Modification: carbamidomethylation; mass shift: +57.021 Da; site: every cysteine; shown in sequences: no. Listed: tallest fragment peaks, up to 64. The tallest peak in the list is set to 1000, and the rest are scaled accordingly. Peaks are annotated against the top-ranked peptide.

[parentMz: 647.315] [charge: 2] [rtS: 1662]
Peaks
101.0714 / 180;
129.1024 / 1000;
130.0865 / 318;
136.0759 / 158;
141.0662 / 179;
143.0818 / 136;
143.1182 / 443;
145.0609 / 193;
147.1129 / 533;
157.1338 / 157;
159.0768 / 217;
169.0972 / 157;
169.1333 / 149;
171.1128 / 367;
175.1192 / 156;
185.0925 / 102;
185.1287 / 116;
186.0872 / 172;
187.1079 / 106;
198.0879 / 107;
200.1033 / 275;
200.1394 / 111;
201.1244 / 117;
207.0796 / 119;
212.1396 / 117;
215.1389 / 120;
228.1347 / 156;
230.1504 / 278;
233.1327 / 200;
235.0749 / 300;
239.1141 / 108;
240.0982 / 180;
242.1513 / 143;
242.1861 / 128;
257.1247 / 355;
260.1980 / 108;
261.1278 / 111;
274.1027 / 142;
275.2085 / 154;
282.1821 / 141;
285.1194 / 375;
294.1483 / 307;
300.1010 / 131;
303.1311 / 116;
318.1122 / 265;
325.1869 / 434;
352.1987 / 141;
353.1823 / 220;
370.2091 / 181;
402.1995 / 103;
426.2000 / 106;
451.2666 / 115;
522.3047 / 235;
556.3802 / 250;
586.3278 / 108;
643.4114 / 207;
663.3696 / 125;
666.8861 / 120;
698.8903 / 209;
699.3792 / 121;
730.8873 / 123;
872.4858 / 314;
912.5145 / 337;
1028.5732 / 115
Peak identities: 147.11 y1 +K | 260.20 y2 +L | 912.51 y8 | 235.07 b2 +M[+15.9949]S | 129.10 y1-H2O | 130.09 y1-NH3 | 242.19 y2-H2O | 318.11 b3-CH4SO | 207.08 a2
Ranking: {"M[+15.9949]SM[+15.9949]PDVNLNLK": "90%"}
Molecular formula: C53H92N14O19S2 | Backbone bonds with an ion: 4 of 10 | Organism: Felis catus

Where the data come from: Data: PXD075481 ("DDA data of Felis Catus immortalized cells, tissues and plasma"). Taxonomy: Felis catus. Recorded for this sample: material: brain tissue; health: healthy. Digestion enzyme: trypsin. Acquisition details: instrument Q Exactive HF, fragmentation HCD.